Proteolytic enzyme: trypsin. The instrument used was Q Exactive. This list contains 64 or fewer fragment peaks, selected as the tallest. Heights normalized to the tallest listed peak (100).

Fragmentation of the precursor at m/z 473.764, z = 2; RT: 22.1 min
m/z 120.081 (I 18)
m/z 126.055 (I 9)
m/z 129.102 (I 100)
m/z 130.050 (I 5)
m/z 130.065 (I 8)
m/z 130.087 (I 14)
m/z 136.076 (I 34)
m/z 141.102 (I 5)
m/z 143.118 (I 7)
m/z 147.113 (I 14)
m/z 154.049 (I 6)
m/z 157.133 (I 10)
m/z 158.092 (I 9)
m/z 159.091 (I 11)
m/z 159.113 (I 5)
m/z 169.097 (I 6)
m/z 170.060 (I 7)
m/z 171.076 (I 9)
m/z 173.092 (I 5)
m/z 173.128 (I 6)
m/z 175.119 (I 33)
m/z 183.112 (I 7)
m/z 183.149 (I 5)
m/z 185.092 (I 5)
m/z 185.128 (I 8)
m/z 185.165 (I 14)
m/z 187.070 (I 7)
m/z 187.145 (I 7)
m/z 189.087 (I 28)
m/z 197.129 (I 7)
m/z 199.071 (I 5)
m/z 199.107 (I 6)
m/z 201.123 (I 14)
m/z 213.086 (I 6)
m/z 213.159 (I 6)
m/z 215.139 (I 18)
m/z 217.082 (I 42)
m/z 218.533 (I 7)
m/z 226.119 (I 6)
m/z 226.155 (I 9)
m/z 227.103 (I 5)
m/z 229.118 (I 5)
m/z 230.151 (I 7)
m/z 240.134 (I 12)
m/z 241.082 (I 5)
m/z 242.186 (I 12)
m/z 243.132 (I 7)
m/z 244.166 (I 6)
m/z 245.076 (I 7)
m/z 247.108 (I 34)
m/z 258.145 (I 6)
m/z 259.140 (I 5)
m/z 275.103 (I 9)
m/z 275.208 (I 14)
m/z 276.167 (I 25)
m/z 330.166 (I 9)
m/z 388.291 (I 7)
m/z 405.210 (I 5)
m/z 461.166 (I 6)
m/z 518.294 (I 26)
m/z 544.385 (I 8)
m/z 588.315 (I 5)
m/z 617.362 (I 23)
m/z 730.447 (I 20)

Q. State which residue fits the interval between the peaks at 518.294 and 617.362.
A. Observed 99.068, residue mass 99.068, matched to valine (V).

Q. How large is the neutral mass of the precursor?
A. Evaluating 2 × (m/z − 1.00728) gives 945.513 Da.

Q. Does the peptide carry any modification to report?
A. Nope.

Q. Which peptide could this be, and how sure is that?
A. SELVIETR - 0.99

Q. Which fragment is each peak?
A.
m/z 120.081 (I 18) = n/a
m/z 126.055 (I 9) = n/a
m/z 129.102 (I 100) = n/a
m/z 130.050 (I 5) = n/a
m/z 130.065 (I 8) = n/a
m/z 130.087 (I 14) = n/a
m/z 136.076 (I 34) = n/a
m/z 141.102 (I 5) = n/a
m/z 143.118 (I 7) = n/a
m/z 147.113 (I 14) = n/a
m/z 154.049 (I 6) = n/a
m/z 157.133 (I 10) = n/a
m/z 158.092 (I 9) = y_1-17
m/z 159.091 (I 11) = n/a
m/z 159.113 (I 5) = n/a
m/z 169.097 (I 6) = n/a
m/z 170.060 (I 7) = n/a
m/z 171.076 (I 9) = n/a
m/z 173.092 (I 5) = n/a
m/z 173.128 (I 6) = n/a
m/z 175.119 (I 33) = y_1
m/z 183.112 (I 7) = n/a
m/z 183.149 (I 5) = n/a
m/z 185.092 (I 5) = n/a
m/z 185.128 (I 8) = n/a
m/z 185.165 (I 14) = n/a
m/z 187.070 (I 7) = n/a
m/z 187.145 (I 7) = n/a
m/z 189.087 (I 28) = a_2
m/z 197.129 (I 7) = n/a
m/z 199.071 (I 5) = b_2-18
m/z 199.107 (I 6) = n/a
m/z 201.123 (I 14) = n/a
m/z 213.086 (I 6) = n/a
m/z 213.159 (I 6) = n/a
m/z 215.139 (I 18) = n/a
m/z 217.082 (I 42) = b_2
m/z 218.533 (I 7) = n/a
m/z 226.119 (I 6) = n/a
m/z 226.155 (I 9) = n/a
m/z 227.103 (I 5) = n/a
m/z 229.118 (I 5) = n/a
m/z 230.151 (I 7) = n/a
m/z 240.134 (I 12) = n/a
m/z 241.082 (I 5) = n/a
m/z 242.186 (I 12) = n/a
m/z 243.132 (I 7) = n/a
m/z 244.166 (I 6) = n/a
m/z 245.076 (I 7) = n/a
m/z 247.108 (I 34) = n/a
m/z 258.145 (I 6) = n/a
m/z 259.140 (I 5) = y_2-17
m/z 275.103 (I 9) = n/a
m/z 275.208 (I 14) = n/a
m/z 276.167 (I 25) = y_2
m/z 330.166 (I 9) = b_3
m/z 388.291 (I 7) = n/a
m/z 405.210 (I 5) = y_3
m/z 461.166 (I 6) = n/a
m/z 518.294 (I 26) = y_4
m/z 544.385 (I 8) = n/a
m/z 588.315 (I 5) = n/a
m/z 617.362 (I 23) = y_5
m/z 730.447 (I 20) = y_6

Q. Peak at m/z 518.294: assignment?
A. The peak at m/z 518.294 is assigned to y_4, which represents the last 4 residues (IETR), charge 1+.

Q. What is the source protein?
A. Nephrocystin 3-like N-terminal domain-containing protein (CC77DRAFT_972484, A0A177D8A3, Alternaria alternata), residues 1078 to 1085; it is shared, with other genes numbering 1.